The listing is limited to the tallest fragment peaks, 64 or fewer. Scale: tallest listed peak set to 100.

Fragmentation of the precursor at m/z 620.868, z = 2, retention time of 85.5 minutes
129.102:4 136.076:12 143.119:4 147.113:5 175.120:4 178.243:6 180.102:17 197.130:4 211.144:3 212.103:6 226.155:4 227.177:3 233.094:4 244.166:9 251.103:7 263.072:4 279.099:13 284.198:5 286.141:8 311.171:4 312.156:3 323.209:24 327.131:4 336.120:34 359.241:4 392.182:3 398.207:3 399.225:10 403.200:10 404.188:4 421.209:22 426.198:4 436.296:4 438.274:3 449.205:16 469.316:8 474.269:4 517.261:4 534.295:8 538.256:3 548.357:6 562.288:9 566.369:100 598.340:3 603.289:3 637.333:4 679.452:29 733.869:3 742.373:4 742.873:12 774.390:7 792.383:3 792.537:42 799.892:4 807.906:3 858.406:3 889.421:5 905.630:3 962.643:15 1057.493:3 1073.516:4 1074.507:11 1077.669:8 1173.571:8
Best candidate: YDGIILPPKPK
Confidence: high
Alternatives: none found
Formula: C60H97N13O15 | Monoisotopic mass: 1239.7227 Da | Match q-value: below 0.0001 | Order not shown by the fragments: P8-K9
Assigned peaks:
129.102 4 y1-H2O
136.076 12 imm(Y)
143.119 4 ?
147.113 5 y1
175.120 4 ?
178.243 6 ?
180.102 17 ?
197.130 4 ?
211.144 3 int. LP
212.103 6 ?
226.155 4 y2-H2O
227.177 3 int. II
233.094 4 ?
244.166 9 y2
251.103 7 a2
263.072 4 ?
279.099 13 b2
284.198 5 int. GII
286.141 8 int. DGI
311.171 4 ?
312.156 3 ?
323.209 24 int. PPK
327.131 4 ?
336.120 34 b3
359.241 4 ?
392.182 3 ?
398.207 3 ?
399.225 10 int. DGII
403.200 10 ?
404.188 4 ?
421.209 22 a4
426.198 4 ?
436.296 4 int. LPPK
438.274 3 ?
449.205 16 b4
469.316 8 y4
474.269 4 ?
517.261 4 ?
534.295 8 a5
538.256 3 ?
548.357 6 ?
562.288 9 b5
566.369 100 y5
598.340 3 ?
603.289 3 ?
637.333 4 ?
679.452 29 y6
733.869 3 ?
742.373 4 ?
742.873 12 ?
774.390 7 ?
792.383 3 ?
792.537 42 y7
799.892 4 ?
807.906 3 ?
858.406 3 ?
889.421 5 ?
905.630 3 y8
962.643 15 y9
1057.493 3 ?
1073.516 4 ?
1074.507 11 ?
1077.669 8 y10
1173.571 8 ?

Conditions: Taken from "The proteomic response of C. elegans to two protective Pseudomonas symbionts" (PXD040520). The sample was sourced from Caenorhabditis elegans. The sample: material: whole body; genotype: wild type; treatment: Pseudomonas lurida MYb11; time: 12 h post L4 (young adult); medium: peptone-free medium plates. The digest was prepared with trypsin. Tandem mass spectra were obtained on Orbitrap Fusion Lumos by means of HCD fragmentation.